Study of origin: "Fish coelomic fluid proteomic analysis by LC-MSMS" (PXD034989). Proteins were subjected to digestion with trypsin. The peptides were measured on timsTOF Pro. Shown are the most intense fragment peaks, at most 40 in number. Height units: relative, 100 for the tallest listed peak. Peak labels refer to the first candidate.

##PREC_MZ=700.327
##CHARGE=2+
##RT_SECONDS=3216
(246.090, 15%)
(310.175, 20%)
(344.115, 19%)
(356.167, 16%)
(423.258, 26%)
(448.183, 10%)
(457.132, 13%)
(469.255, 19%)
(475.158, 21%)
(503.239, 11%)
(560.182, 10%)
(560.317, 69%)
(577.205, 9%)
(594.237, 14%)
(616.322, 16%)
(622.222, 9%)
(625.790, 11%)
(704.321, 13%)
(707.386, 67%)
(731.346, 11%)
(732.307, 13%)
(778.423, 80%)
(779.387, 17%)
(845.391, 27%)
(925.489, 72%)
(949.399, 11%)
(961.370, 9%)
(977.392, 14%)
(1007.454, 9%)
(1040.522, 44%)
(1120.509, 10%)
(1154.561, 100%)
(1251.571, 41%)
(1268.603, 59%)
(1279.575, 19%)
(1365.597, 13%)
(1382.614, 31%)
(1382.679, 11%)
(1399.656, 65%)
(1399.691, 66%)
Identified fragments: y2 = 310.18; y3 = 423.26; y4 = 560.32; y5 = 707.39; y6 = 778.42; y7 = 925.49; y8 = 1040.52; y9 = 1154.56; y10 = 1268.60; b2 = 246.09; b4 = 475.16; b5 = 622.22; b8 = 977.39; y10-NH3 = 1251.57; a5 = 594.24; a8 = 949.40; NDFA internal = 448.18; AFHL internal = 469.26; FAFH internal = 503.24
Potential peptides:
* MNNDFAFHLYK (prob. 99%)
PTMs: none
Formula: C65H90N16O17S
Backbone bonds with an ion: 9 of 10
Order taken from the database: Y10-K11